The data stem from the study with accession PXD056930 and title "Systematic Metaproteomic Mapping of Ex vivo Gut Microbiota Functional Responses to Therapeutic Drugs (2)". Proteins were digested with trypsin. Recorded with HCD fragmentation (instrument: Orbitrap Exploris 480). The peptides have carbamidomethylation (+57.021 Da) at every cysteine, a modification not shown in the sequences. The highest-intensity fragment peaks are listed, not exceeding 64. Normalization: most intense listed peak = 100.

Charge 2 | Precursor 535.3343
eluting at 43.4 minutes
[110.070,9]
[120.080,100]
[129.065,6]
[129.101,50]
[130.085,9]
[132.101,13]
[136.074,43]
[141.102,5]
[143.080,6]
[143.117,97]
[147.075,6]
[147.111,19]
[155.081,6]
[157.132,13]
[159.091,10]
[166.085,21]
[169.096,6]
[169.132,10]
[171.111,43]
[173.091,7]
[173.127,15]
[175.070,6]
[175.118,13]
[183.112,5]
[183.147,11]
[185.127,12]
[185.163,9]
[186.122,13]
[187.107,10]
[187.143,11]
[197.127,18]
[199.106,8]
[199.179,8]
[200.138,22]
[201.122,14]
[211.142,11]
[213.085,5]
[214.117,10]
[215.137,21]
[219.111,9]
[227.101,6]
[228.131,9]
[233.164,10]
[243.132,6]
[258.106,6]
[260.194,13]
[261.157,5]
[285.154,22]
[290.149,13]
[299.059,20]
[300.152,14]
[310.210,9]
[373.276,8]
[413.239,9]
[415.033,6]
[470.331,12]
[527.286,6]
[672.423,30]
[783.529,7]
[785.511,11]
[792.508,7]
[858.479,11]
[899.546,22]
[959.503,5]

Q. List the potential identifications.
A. AVNIGLEILK
Conf.: fairly confident

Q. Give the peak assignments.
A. 147.111 = y1; 260.194 = y2; 373.276 = y3; 672.423 = y6; 785.511 = y7; 899.546 = y8; 171.111 = b2; 285.154 = b3; 129.101 = y1-18; 130.085 = y1-17; 143.117 = a2; 300.152 = int(GLE); 413.239 = int(IGLE)